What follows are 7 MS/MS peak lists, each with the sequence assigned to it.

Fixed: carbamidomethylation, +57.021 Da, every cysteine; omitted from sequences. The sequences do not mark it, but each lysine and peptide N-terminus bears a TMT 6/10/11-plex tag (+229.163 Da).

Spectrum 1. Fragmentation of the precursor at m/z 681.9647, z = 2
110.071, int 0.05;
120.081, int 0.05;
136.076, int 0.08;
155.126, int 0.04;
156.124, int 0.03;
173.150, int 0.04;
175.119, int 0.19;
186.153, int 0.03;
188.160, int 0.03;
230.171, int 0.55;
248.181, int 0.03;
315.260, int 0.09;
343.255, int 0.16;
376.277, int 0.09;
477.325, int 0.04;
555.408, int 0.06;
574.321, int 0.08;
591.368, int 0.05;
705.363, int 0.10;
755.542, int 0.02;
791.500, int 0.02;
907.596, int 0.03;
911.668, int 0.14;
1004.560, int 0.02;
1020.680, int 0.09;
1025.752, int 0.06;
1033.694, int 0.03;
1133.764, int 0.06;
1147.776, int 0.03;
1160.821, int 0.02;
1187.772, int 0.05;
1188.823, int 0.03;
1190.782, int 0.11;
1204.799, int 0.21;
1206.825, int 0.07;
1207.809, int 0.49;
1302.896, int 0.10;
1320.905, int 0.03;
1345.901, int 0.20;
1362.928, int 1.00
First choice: LLVKLYR
Posterior probability: 0.85
Alternatives: LIVKIYR (prob. 0.10)
Mass alone cannot separate the I and L versions.
Theoretical neutral mass: 1361.9164 Da
Mass error: -1.2 ppm
Ion assignments (first sequence):
110.071, int 0.05 = ?;
120.081, int 0.05 = ?;
136.076, int 0.08 = imm Y;
155.126, int 0.04 = ?;
156.124, int 0.03 = ?;
173.150, int 0.04 = ?;
175.119, int 0.19 = y1;
186.153, int 0.03 = ?;
188.160, int 0.03 = ?;
230.171, int 0.55 = cleaved tag;
248.181, int 0.03 = ?;
315.260, int 0.09 = a1;
343.255, int 0.16 = b1;
376.277, int 0.09 = ?;
477.325, int 0.04 = ?;
555.408, int 0.06 = b3;
574.321, int 0.08 = ?;
591.368, int 0.05 = ?;
705.363, int 0.10 = ?;
755.542, int 0.02 = ?;
791.500, int 0.02 = y4-NH3;
907.596, int 0.03 = y5;
911.668, int 0.14 = ?;
1004.560, int 0.02 = ?;
1020.680, int 0.09 = y6;
1025.752, int 0.06 = b5;
1033.694, int 0.03 = ?;
1133.764, int 0.06 = ?;
1147.776, int 0.03 = ?;
1160.821, int 0.02 = a6;
1187.772, int 0.05 = ?;
1188.823, int 0.03 = b6;
1190.782, int 0.11 = ?;
1204.799, int 0.21 = ?;
1206.825, int 0.07 = ?;
1207.809, int 0.49 = ?;
1302.896, int 0.10 = ?;
1320.905, int 0.03 = ?;
1345.901, int 0.20 = ?;
1362.928, int 1.00 = precursor

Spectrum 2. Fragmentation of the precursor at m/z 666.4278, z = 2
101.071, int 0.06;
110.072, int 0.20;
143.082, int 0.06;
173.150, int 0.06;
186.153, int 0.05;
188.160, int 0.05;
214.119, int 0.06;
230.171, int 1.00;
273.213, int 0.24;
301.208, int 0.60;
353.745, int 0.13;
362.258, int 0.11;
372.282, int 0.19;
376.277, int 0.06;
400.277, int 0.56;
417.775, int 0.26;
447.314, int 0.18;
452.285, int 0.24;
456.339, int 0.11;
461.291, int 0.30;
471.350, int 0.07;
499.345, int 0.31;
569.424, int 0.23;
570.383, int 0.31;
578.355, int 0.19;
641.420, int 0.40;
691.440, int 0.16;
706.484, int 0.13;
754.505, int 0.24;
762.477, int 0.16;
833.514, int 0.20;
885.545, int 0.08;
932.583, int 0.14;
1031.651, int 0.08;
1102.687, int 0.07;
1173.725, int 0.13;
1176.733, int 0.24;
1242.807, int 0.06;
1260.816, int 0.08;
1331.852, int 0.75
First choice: AVVAALMKA
Posterior probability: 0.99
Alternatives: none in contention
Theoretical neutral mass: 1330.8412 Da
Mass error: -0.1 ppm
Protein: Signal recognition particle receptor subunit alpha (SRPRA, P08240)
Location: 630-638
Ion assignments:
101.071, int 0.06 = ?;
110.072, int 0.20 = ?;
143.082, int 0.06 = internal-AA;
173.150, int 0.06 = ?;
186.153, int 0.05 = ?;
188.160, int 0.05 = ?;
214.119, int 0.06 = ?;
230.171, int 1.00 = cleaved tag;
273.213, int 0.24 = a1;
301.208, int 0.60 = b1;
353.745, int 0.13 = ?;
362.258, int 0.11 = ?;
372.282, int 0.19 = a2;
376.277, int 0.06 = ?;
400.277, int 0.56 = b2;
417.775, int 0.26 = ?;
447.314, int 0.18 = y2;
452.285, int 0.24 = ?;
456.339, int 0.11 = ?;
461.291, int 0.30 = ?;
471.350, int 0.07 = a3;
499.345, int 0.31 = b3;
569.424, int 0.23 = ?;
570.383, int 0.31 = b4;
578.355, int 0.19 = y3;
641.420, int 0.40 = b5;
691.440, int 0.16 = y4;
706.484, int 0.13 = ?;
754.505, int 0.24 = b6;
762.477, int 0.16 = y5;
833.514, int 0.20 = y6;
885.545, int 0.08 = b7;
932.583, int 0.14 = y7;
1031.651, int 0.08 = y8;
1102.687, int 0.07 = ?;
1173.725, int 0.13 = ?;
1176.733, int 0.24 = ?;
1242.807, int 0.06 = b8;
1260.816, int 0.08 = ?;
1331.852, int 0.75 = precursor

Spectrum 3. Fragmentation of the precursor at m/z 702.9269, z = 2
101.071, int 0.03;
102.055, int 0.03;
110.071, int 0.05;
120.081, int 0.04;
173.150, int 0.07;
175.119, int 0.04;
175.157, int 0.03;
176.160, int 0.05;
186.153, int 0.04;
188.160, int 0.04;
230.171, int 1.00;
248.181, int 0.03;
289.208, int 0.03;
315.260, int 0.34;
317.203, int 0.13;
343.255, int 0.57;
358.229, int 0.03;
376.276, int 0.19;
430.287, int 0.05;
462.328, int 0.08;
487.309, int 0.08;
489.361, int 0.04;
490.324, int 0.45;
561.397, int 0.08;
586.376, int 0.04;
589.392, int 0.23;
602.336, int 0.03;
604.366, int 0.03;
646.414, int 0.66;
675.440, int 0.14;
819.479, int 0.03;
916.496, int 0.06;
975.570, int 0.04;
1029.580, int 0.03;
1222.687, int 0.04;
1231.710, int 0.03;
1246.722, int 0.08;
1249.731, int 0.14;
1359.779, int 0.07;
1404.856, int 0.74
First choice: SLGVDSQIK
Posterior probability: 0.90
Alternatives: none in contention
Theoretical neutral mass: 1403.8390 Da
Mass error: +0.2 ppm
Protein: Phospholipase A-2-activating protein (PLAA, Q9Y263)
Location: 765-773
Ion assignments:
101.071, int 0.03 = imm Q;
102.055, int 0.03 = ?;
110.071, int 0.05 = ?;
120.081, int 0.04 = ?;
173.150, int 0.07 = ?;
175.119, int 0.04 = ?;
175.157, int 0.03 = ?;
176.160, int 0.05 = ?;
186.153, int 0.04 = ?;
188.160, int 0.04 = ?;
230.171, int 1.00 = cleaved tag;
248.181, int 0.03 = ?;
289.208, int 0.03 = a1;
315.260, int 0.34 = ?;
317.203, int 0.13 = b1;
343.255, int 0.57 = ?;
358.229, int 0.03 = ?;
376.276, int 0.19 = y1;
430.287, int 0.05 = b2;
462.328, int 0.08 = ?;
487.309, int 0.08 = b3;
489.361, int 0.04 = y2;
490.324, int 0.45 = ?;
561.397, int 0.08 = ?;
586.376, int 0.04 = b4;
589.392, int 0.23 = ?;
602.336, int 0.03 = ?;
604.366, int 0.03 = ?;
646.414, int 0.66 = ?;
675.440, int 0.14 = ?;
819.479, int 0.03 = y5;
916.496, int 0.06 = b7;
975.570, int 0.04 = y7;
1029.580, int 0.03 = b8;
1222.687, int 0.04 = ?;
1231.710, int 0.03 = ?;
1246.722, int 0.08 = ?;
1249.731, int 0.14 = ?;
1359.779, int 0.07 = ?;
1404.856, int 0.74 = precursor

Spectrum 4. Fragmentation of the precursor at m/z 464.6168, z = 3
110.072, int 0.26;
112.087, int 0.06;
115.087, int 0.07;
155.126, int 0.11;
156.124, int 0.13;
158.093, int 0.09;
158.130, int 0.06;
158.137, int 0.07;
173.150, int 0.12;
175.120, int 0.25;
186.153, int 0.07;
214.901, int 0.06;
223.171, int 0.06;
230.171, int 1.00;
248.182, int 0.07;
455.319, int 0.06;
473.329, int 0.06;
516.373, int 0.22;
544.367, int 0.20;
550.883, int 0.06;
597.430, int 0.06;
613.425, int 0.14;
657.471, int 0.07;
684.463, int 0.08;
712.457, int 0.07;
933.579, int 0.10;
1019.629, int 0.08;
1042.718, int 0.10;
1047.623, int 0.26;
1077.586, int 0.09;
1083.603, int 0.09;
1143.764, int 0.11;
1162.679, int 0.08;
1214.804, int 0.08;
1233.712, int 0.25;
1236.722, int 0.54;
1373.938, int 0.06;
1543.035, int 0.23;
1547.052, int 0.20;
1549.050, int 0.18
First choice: SKSATNLGR
Posterior probability: 0.90
Alternatives: none in contention
Theoretical neutral mass: 1390.8298 Da
Mass error: -0.9 ppm
Protein: Rac GTPase-activating protein 1 (RACGAP1, Q9H0H5)
Location: 613-621
Ion assignments:
110.072, int 0.26 = ?;
112.087, int 0.06 = imm R-NH3;
115.087, int 0.07 = ?;
155.126, int 0.11 = ?;
156.124, int 0.13 = ?;
158.093, int 0.09 = y1-NH3;
158.130, int 0.06 = ?;
158.137, int 0.07 = ?;
173.150, int 0.12 = ?;
175.120, int 0.25 = y1;
186.153, int 0.07 = ?;
214.901, int 0.06 = ?;
223.171, int 0.06 = ?;
230.171, int 1.00 = cleaved tag;
248.182, int 0.07 = ?;
455.319, int 0.06 = ?;
473.329, int 0.06 = ?;
516.373, int 0.22 = ?;
544.367, int 0.20 = ?;
550.883, int 0.06 = ?;
597.430, int 0.06 = ?;
613.425, int 0.14 = ?;
657.471, int 0.07 = ?;
684.463, int 0.08 = ?;
712.457, int 0.07 = ?;
933.579, int 0.10 = b5;
1019.629, int 0.08 = a6;
1042.718, int 0.10 = ?;
1047.623, int 0.26 = b6;
1077.586, int 0.09 = ?;
1083.603, int 0.09 = ?;
1143.764, int 0.11 = ?;
1162.679, int 0.08 = ?;
1214.804, int 0.08 = ?;
1233.712, int 0.25 = ?;
1236.722, int 0.54 = ?;
1373.938, int 0.06 = ?;
1543.035, int 0.23 = ?;
1547.052, int 0.20 = ?;
1549.050, int 0.18 = ?

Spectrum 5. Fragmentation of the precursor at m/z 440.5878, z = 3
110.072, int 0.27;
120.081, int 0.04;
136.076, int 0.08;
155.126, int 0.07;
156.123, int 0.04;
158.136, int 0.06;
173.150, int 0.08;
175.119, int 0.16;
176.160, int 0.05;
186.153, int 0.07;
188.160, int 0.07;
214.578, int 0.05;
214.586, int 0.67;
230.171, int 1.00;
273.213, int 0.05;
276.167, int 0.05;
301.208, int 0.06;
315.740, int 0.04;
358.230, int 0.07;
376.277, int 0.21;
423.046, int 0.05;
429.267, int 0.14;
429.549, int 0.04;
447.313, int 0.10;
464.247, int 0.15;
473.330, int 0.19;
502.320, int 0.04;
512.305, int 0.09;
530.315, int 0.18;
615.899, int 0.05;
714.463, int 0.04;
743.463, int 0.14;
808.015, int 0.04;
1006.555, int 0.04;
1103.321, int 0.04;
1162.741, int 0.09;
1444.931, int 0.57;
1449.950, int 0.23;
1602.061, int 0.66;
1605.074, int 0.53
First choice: AGATLNVSTTR
Posterior probability: 0.90
Alternatives: none in contention
Theoretical neutral mass: 1318.7408 Da
Mass error: +0.6 ppm
Protein: Ankyrin repeat domain-containing protein 10 (ANKRD10, Q9NXR5)
Location: 80-90
Ion assignments:
110.072, int 0.27 = ?;
120.081, int 0.04 = ?;
136.076, int 0.08 = ?;
155.126, int 0.07 = ?;
156.123, int 0.04 = ?;
158.136, int 0.06 = ?;
173.150, int 0.08 = ?;
175.119, int 0.16 = y1;
176.160, int 0.05 = ?;
186.153, int 0.07 = ?;
188.160, int 0.07 = ?;
214.578, int 0.05 = ?;
214.586, int 0.67 = ?;
230.171, int 1.00 = cleaved tag;
273.213, int 0.05 = a1;
276.167, int 0.05 = y2;
301.208, int 0.06 = b1;
315.740, int 0.04 = ?;
358.230, int 0.07 = b2;
376.277, int 0.21 = ?;
423.046, int 0.05 = ?;
429.267, int 0.14 = b3;
429.549, int 0.04 = ?;
447.313, int 0.10 = ?;
464.247, int 0.15 = y4;
473.330, int 0.19 = ?;
502.320, int 0.04 = a4;
512.305, int 0.09 = b4-H2O;
530.315, int 0.18 = b4;
615.899, int 0.05 = ?;
714.463, int 0.04 = ?;
743.463, int 0.14 = ?;
808.015, int 0.04 = ?;
1006.555, int 0.04 = ?;
1103.321, int 0.04 = ?;
1162.741, int 0.09 = ?;
1444.931, int 0.57 = ?;
1449.950, int 0.23 = ?;
1602.061, int 0.66 = ?;
1605.074, int 0.53 = ?

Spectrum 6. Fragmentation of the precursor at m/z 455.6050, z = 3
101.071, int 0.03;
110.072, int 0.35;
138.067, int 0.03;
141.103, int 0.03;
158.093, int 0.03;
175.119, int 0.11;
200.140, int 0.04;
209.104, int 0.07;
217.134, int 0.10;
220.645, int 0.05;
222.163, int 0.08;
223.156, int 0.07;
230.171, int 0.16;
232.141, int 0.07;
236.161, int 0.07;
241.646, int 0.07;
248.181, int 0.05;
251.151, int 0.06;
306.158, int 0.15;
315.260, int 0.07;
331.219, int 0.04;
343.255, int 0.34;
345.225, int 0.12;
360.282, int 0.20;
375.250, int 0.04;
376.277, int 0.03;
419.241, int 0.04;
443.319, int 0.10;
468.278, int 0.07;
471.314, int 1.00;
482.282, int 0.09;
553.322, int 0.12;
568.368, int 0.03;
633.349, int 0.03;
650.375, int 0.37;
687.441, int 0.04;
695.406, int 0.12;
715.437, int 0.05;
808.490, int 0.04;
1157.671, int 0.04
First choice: LQPFPAHIGR
Posterior probability: 0.99
Alternatives: none in contention
Theoretical neutral mass: 1363.7927 Da
Mass error: +0.3 ppm
Protein: ARF GTPase-activating protein GIT2 (GIT2, Q14161)
Location: 541-550
Ion assignments:
101.071, int 0.03 = imm Q;
110.072, int 0.35 = imm H;
138.067, int 0.03 = ?;
141.103, int 0.03 = ?;
158.093, int 0.03 = y1-NH3;
175.119, int 0.11 = y1;
200.140, int 0.04 = ?;
209.104, int 0.07 = internal-AH;
217.134, int 0.10 = ?;
220.645, int 0.05 = ?;
222.163, int 0.08 = ?;
223.156, int 0.07 = internal-HI-CO;
230.171, int 0.16 = cleaved tag;
232.141, int 0.07 = y2;
236.161, int 0.07 = ?;
241.646, int 0.07 = y4^2;
248.181, int 0.05 = ?;
251.151, int 0.06 = internal-HI;
306.158, int 0.15 = internal-PAH;
315.260, int 0.07 = a1;
331.219, int 0.04 = ?;
343.255, int 0.34 = b1;
345.225, int 0.12 = y3;
360.282, int 0.20 = ?;
375.250, int 0.04 = ?;
376.277, int 0.03 = ?;
419.241, int 0.04 = internal-PAHI;
443.319, int 0.10 = a2;
468.278, int 0.07 = ?;
471.314, int 1.00 = b2;
482.282, int 0.09 = y4;
553.322, int 0.12 = y5;
568.368, int 0.03 = b3;
633.349, int 0.03 = y6-NH3;
650.375, int 0.37 = y6;
687.441, int 0.04 = a4;
695.406, int 0.12 = ?;
715.437, int 0.05 = b4;
808.490, int 0.04 = ?;
1157.671, int 0.04 = ?

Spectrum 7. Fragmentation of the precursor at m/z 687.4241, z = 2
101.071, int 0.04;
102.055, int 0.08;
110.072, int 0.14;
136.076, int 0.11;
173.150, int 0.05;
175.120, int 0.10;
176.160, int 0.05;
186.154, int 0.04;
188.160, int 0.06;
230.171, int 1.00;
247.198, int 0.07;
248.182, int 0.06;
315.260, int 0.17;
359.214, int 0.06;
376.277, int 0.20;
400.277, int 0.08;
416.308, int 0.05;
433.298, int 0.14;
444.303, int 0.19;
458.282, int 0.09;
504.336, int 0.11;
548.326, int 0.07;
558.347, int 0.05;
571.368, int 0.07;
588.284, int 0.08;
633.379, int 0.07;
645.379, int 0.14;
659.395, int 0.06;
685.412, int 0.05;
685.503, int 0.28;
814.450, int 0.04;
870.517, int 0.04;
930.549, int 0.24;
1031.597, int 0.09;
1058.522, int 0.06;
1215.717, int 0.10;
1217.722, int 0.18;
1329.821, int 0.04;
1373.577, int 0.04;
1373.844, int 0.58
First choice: LTPSLEQK
Posterior probability: 0.99
Alternatives: none in contention
Theoretical neutral mass: 1372.8332 Da
Mass error: +0.4 ppm
Protein: Pleckstrin homology domain-containing family G member 2 (PLEKHG2, Q9H7P9)
Location: 1194-1201
Ion assignments:
101.071, int 0.04 = imm Q;
102.055, int 0.08 = imm E;
110.072, int 0.14 = ?;
136.076, int 0.11 = ?;
173.150, int 0.05 = ?;
175.120, int 0.10 = ?;
176.160, int 0.05 = ?;
186.154, int 0.04 = ?;
188.160, int 0.06 = ?;
230.171, int 1.00 = cleaved tag;
247.198, int 0.07 = ?;
248.182, int 0.06 = ?;
315.260, int 0.17 = a1;
359.214, int 0.06 = ?;
376.277, int 0.20 = y1;
400.277, int 0.08 = ?;
416.308, int 0.05 = a2;
433.298, int 0.14 = ?;
444.303, int 0.19 = b2;
458.282, int 0.09 = ?;
504.336, int 0.11 = y2;
548.326, int 0.07 = ?;
558.347, int 0.05 = ?;
571.368, int 0.07 = ?;
588.284, int 0.08 = ?;
633.379, int 0.07 = y3;
645.379, int 0.14 = ?;
659.395, int 0.06 = ?;
685.412, int 0.05 = ?;
685.503, int 0.28 = ?;
814.450, int 0.04 = ?;
870.517, int 0.04 = b6;
930.549, int 0.24 = y6;
1031.597, int 0.09 = y7;
1058.522, int 0.06 = ?;
1215.717, int 0.10 = ?;
1217.722, int 0.18 = ?;
1329.821, int 0.04 = ?;
1373.577, int 0.04 = ?;
1373.844, int 0.58 = precursor

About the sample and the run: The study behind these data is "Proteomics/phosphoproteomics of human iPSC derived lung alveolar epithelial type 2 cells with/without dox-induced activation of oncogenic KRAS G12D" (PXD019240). Sample: Homo sapiens. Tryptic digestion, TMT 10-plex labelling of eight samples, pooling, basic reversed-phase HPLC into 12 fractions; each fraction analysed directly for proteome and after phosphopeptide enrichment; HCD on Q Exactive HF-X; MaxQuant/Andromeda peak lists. The protein sample was treated with trypsin for digestion. Measurements were performed with Q Exactive HF-X as the instrument. Charge deconvolution was applied to those fragments whose charge was readable.